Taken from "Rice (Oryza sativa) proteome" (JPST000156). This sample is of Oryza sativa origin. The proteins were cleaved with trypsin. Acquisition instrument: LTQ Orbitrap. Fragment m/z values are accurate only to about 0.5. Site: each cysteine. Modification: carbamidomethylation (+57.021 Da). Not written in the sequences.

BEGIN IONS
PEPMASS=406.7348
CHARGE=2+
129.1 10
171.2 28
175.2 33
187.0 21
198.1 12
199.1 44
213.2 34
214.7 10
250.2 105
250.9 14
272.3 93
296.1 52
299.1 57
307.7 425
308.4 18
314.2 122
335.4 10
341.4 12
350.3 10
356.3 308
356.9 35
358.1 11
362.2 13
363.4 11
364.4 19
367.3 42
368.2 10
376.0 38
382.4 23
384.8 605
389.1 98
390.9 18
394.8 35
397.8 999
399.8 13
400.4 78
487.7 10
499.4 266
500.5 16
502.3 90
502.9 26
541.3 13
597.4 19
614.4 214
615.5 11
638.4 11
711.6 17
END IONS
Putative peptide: TPDVKPR (prob. 0.99)
Formula: C35H61N11O11 | Calculated mass: 811.4552 Da | Precursor error: -0.2 ppm | Backbone bonds with an ion: 6 of 6 | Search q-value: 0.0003 | Order not fixed by the main ion series: none
Fragment ions:
a2 171.2
y1 175.2
b2 199.1
y4^2 250.2
y2 272.3
b3-H2O 296.1
y5^2 307.7
b3 314.2
y6^2 356.3
y3-H2O 382.4
prec-H2O^2 397.8
y3 400.4
y4 499.4
y4 M+1 500.5
y5 614.4
y5 M+1 615.5